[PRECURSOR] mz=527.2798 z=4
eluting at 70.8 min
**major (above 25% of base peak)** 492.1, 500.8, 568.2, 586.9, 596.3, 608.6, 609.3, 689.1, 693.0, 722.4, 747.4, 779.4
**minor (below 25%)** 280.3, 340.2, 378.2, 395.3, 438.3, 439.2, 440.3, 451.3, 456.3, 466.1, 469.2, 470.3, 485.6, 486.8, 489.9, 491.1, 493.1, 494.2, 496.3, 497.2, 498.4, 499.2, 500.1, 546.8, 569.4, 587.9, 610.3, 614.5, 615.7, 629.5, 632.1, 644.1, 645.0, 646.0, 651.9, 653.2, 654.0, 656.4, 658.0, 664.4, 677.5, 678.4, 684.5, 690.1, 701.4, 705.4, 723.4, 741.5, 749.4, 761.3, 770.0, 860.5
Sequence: R(+10.01)VEDVLGK(+8.01)GWENHVEGQK(+8.01) (confidence 99%)
PTMs: a heavy SILAC label on R1, a heavy SILAC label on K8 and a heavy SILAC label on K18
Mass error: +1.7 ppm
From protein: Cytoplasmic dynein 1 heavy chain 1 (DYNC1H1, Q14204)
Taxon: Homo sapiens
Ions assigned: y3 (340.2); b3-NH3 (378.2); b3 (395.3); y4-H2O (451.3); y4 (469.2); y4+i (470.3); b9^2 (486.8); y5 or y9^2 (568.2); y10^2 (596.3); b5 (609.3); b5+i (610.3); y11^2 (664.4); y12^2 (693.0); b12^2 (701.4); y6 (705.4); b6 (722.4); b6+i (723.4); y13^2 (749.4); b13^2 (770.0); b7 (779.4)

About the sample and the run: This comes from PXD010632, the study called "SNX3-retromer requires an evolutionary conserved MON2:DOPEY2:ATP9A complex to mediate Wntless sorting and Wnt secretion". Sample from Homo sapiens. Conditions of this sample: strain: RPE-1; material: cell lysate; extract: GFP nanotrap immunoprecipitation; silac channels: GFP (light), GFP-SNX3 (medium), GFP-SNX12 (heavy). The protease here was trypsin. Spectra were recorded on LTQ Orbitrap Velos using CID fragmentation. Fragments were measured at unit resolution, so match them within 0.5 m/z.